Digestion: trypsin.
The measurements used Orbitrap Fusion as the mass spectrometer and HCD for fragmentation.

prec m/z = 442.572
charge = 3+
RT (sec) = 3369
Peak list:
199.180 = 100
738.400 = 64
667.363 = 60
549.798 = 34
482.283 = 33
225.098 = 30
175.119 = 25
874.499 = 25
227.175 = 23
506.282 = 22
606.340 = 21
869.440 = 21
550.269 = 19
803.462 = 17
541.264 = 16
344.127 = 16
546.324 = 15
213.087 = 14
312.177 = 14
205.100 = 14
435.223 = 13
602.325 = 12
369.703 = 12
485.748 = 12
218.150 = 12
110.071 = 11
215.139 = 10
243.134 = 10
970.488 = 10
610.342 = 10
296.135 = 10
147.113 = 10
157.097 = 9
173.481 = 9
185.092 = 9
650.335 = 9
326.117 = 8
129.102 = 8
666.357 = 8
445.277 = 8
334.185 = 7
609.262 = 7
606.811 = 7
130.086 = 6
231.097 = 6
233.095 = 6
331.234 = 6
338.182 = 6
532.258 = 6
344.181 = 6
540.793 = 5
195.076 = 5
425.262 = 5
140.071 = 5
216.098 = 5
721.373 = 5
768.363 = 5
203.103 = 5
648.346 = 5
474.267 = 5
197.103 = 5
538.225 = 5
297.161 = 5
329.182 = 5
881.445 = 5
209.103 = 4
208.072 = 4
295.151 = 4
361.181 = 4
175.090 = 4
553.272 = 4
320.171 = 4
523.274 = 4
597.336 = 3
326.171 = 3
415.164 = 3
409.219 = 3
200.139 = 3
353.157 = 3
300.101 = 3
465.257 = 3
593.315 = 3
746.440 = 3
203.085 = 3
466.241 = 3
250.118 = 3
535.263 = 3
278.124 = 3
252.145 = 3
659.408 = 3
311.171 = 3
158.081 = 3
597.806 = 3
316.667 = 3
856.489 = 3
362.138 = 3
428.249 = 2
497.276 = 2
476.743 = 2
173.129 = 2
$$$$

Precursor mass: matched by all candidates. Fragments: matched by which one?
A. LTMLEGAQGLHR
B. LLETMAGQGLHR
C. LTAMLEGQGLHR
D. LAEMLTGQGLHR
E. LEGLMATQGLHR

B; LLETMAGQGLHR. Tally of matched b and y ions: 9 for A, 16 for B, 9 for C, 8 for D and 7 for E.

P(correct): 0.99
Peak assignments: 199.180 a_2 | 738.400 y_7 | 667.363 y_6 | 482.283 y_4 | 175.119 y_1 | 227.175 b_2 | 869.440 y_8 | 550.269 y_10(2+) | 541.264 y_10-H2O(2+) | 344.127 ETM-H2O internal | 213.087 ET-H2O internal | 312.177 y_2 | 205.100 TM-CO internal | 435.223 y_8(2+) | 369.703 y_7(2+) | 485.748 y_9(2+) | 110.071 immonium H | 215.139 LE-CO internal | 243.134 LE internal | 970.488 y_9 | 610.342 y_5 | 650.335 y_6-NH3 | 334.185 y_6(2+) | 606.811 y_11(2+) | 231.097 ET internal | 233.095 TM internal | 344.181 LET internal | 425.262 y_3 | 721.373 y_7-NH3 | 203.103 ET-CO internal | 297.161 y_5-NH3(2+) | 295.151 y_2-NH3 | 175.090 MA-CO internal | 326.171 LET-H2O internal | 465.257 y_4-NH3 | 593.315 y_5-NH3 | 203.085 MA internal | 597.806 y_11-H2O(2+) | 362.138 ETM internal | 476.743 y_9-H2O(2+)
Likely also present: LISHAGSLTNLAK [z=3] - 147.113 y_1 | 218.150 y_2 | 331.234 y_3 | 445.277 y_4 | 546.324 y_5 | 659.408 y_6 | 666.357 b_7 | 746.440 y_7 | 803.462 y_8 | 874.499 y_9